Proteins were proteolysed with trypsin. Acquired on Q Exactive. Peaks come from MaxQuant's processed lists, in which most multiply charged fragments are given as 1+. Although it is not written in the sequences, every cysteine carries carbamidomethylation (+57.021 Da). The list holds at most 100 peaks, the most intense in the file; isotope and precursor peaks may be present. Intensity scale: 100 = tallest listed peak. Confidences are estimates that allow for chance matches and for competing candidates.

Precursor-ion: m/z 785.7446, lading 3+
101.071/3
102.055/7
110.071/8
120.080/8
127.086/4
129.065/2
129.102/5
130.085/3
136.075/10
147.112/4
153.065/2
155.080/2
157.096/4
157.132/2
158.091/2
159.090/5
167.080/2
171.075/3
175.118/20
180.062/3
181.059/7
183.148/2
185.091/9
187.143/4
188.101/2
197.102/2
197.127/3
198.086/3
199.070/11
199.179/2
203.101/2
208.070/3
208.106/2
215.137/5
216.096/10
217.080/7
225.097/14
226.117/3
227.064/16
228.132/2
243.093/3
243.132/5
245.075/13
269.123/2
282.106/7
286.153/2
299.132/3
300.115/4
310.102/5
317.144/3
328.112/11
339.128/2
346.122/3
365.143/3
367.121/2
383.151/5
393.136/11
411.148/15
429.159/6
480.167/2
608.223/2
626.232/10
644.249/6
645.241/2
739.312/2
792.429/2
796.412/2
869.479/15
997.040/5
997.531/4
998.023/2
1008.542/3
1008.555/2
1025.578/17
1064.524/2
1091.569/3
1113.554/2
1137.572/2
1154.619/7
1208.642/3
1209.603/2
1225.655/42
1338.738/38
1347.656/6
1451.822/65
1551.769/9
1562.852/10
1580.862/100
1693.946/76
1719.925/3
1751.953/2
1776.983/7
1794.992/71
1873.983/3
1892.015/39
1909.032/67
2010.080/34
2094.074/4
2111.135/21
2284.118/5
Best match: EDTTNTLELLAERPQVQIER
Reliability: high
PTMs: none; Molecular formula: C99H167N29O37; Calculated mass: 2354.2078 Da; Precursor mass error: +1.8 ppm; Bond coverage: 13 of 19; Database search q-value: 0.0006
Peak assignments:
immonium Q: 101.07
a1+: 102.06
y1-NH3+: 158.09
y1+: 175.12
internal TT-H2O: 185.09
internal TL-CO: 187.14
internal TN-CO: 188.10
internal TL-H2O: 197.13
internal TN-H2O: 198.09
internal TT: 203.10
internal TL: 215.14
internal TN: 216.10
a2+: 217.08
internal PQ: 226.12
b2-H2O+: 227.06
internal QV: 228.13
internal LE: 243.13
b2+: 245.08
internal TTN-H2O: 299.13
internal TTN: 317.14
b3-H2O+: 328.11
b3+: 346.12
b4-H2O+: 429.16
b6-H2O+: 644.25
y7+: 869.48
y17-NH3++: 997.04
y8-NH3+: 1008.56
y8+: 1025.58
y9+: 1154.62
y10+: 1225.66
y11+: 1338.74
y12+: 1451.82
y13-H2O+: 1562.85
y13+: 1580.86
y14+: 1693.95
y15-H2O+: 1776.98
y15+: 1794.99
y16-NH3+: 1892.02
y16+: 1909.03
y17+: 2010.08
y18+: 2111.14